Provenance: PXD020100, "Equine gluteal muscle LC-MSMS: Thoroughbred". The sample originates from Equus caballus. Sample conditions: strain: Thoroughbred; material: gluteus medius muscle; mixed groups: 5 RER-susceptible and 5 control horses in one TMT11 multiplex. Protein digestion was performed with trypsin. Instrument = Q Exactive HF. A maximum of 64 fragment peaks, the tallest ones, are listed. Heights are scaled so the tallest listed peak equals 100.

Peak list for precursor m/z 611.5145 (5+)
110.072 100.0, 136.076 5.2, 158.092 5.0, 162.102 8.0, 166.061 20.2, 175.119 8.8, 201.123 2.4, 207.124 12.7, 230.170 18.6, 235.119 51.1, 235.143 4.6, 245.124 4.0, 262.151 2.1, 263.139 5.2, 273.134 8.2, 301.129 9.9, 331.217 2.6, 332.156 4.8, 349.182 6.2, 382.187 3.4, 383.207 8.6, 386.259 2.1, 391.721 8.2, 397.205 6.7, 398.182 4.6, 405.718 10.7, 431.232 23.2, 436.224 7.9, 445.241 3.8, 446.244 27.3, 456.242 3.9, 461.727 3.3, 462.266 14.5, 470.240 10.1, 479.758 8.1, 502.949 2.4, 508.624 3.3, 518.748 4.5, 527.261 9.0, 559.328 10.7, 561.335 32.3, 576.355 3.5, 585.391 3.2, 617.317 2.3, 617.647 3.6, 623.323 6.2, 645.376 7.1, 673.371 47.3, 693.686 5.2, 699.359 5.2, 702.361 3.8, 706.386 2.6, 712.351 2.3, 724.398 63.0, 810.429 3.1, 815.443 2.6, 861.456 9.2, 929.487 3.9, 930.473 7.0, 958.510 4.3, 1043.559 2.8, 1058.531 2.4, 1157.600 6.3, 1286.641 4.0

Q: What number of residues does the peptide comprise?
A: Residue count: 23.

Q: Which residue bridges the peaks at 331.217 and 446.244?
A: The gap comes to 115.027. The residue that fits is aspartate (D), residue mass 115.027.

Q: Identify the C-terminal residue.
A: Arginine [R].

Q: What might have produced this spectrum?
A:
* (+229.16)-TDLNHENLK(+229.16)GGDDLDPHYVLSSR (0.99)

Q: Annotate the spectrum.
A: 110.072 [immonium H], 724.398 [y6], 235.119 [internal-PH], 673.371 [b4], 561.335 [y5], 446.244 [b2], 431.232 [y7²⁺], 230.170 [intact tag], 462.266 [y4], 207.124 [internal-PH-CO], 559.328 [b3], 405.718 [b5²⁺], 470.240 [b6²⁺], 301.129 [internal-HY], 861.456 [y7], 527.261 [b7²⁺], 175.119 [y1], 273.134 [internal-HY-CO], 479.758 [y8²⁺], 645.376 [a4], 397.205 [b5-NH3²⁺], 349.182 [y3], 623.323 [b13³⁺], 263.139 [internal-YV], 699.359 [b15³⁺], 136.076 [immonium Y], 158.092 [y1-NH3], 332.156 [y3-NH3], 398.182 [internal-PHY], 235.143 [internal-YV-CO], 518.748 [b7-NH3²⁺], 958.510 [y8], 245.124 [y2-NH3], 445.241 [y4-NH3], 508.624 [b9³⁺], 461.727 [b6-NH3²⁺], 585.391 [internal-NLK(+229.16)], 810.429 [b5], 706.386 [y6-H2O], 331.217 [b1], 201.123 [internal-LS], 262.151 [y2]

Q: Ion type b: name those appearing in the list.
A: b1, b2, b3, b4, b5, b6, b7, b9, b13 and b15.

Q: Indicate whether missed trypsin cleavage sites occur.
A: Yes; the enzyme missed 1, after K9.

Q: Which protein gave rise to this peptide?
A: Creatine kinase M-type (CKM, F7BR99), residues 108 to 130.